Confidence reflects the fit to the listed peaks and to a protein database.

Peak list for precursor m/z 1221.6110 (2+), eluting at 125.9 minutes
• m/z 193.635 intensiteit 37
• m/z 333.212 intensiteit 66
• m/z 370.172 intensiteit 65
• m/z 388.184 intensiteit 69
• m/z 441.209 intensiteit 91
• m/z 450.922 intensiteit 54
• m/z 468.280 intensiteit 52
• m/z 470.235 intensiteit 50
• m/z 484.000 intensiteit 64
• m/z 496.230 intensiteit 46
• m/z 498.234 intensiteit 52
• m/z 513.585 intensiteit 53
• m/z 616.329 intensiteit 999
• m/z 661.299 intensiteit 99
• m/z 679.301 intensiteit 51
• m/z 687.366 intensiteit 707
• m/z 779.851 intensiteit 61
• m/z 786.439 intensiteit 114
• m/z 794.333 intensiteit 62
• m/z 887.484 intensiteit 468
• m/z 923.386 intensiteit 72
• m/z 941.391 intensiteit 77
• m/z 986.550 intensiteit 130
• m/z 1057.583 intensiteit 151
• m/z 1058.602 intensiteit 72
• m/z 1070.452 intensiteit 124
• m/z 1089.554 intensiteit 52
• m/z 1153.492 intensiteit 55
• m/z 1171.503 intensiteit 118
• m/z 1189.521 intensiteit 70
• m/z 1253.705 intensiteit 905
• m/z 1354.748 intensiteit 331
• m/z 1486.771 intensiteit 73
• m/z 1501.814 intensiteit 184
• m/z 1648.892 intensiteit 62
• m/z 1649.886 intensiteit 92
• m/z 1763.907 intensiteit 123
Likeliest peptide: ATAGSAGYDFFTPVAVTVAPGESVK, very strong
Mods: none
Molecular formula: C111H168N26O36
Precursor mass error: -1.6 ppm
Matched intensity: 90%
Species: [Clostridium] asparagiforme
Residues the ladder does not order: A1-S5, A6-Y8, P13-V14, P20-E22, S23-K25
Fragment assignments: 333.212 -> y3 | 370.172 -> b5-H2O | 388.184 -> b5 | 441.209 -> b6-H2O | 468.280 -> internal PVAVT | 498.234 -> b7-H2O | 616.329 -> y6 | 661.299 -> b8-H2O | 679.301 -> b8 | 687.366 -> y7 | 786.439 -> y8 | 794.333 -> b9 | 887.484 -> y9 | 923.386 -> b10-H2O | 941.391 -> b10 | 986.550 -> y10 | 1057.583 -> y11 | 1070.452 -> b11-H2O | 1171.503 -> b12-H2O | 1189.521 -> b12 | 1253.705 -> y13 | 1354.748 -> y14 | 1501.814 -> y15 | 1648.892 -> y16 | 1649.886 -> y16 isotope | 1763.907 -> y17

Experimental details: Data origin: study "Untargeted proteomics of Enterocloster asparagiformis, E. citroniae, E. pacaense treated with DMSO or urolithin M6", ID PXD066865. Sample conditions: material: cell lysate; treatment: vehicle (DMSO); time: 4 h. Proteins were subjected to digestion with trypsin. Recorded on Orbitrap Fusion.